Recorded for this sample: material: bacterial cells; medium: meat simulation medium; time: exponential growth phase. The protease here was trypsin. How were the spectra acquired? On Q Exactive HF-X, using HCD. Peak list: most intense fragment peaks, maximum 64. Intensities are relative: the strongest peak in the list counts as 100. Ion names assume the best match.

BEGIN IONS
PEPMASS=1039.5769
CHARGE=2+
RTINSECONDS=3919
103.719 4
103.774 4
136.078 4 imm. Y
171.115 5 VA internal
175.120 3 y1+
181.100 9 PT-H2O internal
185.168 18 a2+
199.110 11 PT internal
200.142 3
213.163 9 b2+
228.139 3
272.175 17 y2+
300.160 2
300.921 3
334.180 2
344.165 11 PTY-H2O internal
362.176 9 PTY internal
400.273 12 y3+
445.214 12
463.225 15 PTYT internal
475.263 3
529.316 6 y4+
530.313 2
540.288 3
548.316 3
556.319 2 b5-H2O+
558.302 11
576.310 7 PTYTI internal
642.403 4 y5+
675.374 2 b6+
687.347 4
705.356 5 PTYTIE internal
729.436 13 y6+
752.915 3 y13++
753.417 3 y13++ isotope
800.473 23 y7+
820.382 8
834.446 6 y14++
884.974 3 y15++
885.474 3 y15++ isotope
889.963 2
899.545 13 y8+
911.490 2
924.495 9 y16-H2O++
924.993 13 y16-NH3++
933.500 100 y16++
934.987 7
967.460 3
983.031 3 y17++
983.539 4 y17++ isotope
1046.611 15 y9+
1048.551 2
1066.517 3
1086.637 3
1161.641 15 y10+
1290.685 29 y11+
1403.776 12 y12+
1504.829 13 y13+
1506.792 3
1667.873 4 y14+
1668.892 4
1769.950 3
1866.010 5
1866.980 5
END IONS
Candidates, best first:
- LVPTYTIEDFVASLEKPR	very strong
Mods: none
Error: +14.3 ppm
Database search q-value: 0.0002
Neutral mass: 2077.139 Da
Order not shown by the fragments: none